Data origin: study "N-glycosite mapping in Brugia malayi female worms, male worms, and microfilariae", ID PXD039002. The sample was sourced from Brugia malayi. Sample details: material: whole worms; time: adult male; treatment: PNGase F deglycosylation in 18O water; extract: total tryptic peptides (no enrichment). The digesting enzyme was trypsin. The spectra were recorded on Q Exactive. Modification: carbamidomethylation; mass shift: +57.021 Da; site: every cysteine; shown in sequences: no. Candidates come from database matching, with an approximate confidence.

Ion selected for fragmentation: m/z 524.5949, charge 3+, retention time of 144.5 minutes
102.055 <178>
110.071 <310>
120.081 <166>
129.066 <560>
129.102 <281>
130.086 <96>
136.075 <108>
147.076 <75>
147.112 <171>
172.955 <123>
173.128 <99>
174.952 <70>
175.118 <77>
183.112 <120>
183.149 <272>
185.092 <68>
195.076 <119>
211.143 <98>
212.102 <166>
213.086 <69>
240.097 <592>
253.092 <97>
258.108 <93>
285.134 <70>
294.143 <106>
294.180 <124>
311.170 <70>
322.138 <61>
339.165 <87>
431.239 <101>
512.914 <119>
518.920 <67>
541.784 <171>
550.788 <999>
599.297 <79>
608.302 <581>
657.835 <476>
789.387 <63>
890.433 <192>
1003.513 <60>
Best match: EQVDPLTDKDHFK - 99%
Mods: none
Precursor error: +0.1 ppm
Intensity explained: 75%
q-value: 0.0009
Measured neutral mass: 1570.763 Da
Cleavage: one end was not made by the enzyme
Fragment annotation: 147.11 [y1], 294.18 [y2], 431.24 [y3], 789.39 [y6], 890.43 [y7], 1003.51 [y8], 550.79 [y9^2+], 608.30 [y10^2+], 657.84 [y11^2+], 258.11 [b2], 129.10 [y1-H2O], 130.09 [y1-NH3], 541.78 [y9-H2O^2+], 599.30 [y10-H2O^2+], 240.10 [b2-H2O], 339.17 [b3-H2O], 102.06 [a1], 518.92 [p-NH3^3+], 183.15 [internal PL-CO], 185.09 [internal DP-CO], 211.14 [internal PL], 213.09 [internal DP], 253.09 [internal DH], 285.13 [internal HF], 110.07 [Imm-H], 120.08 [Imm-F]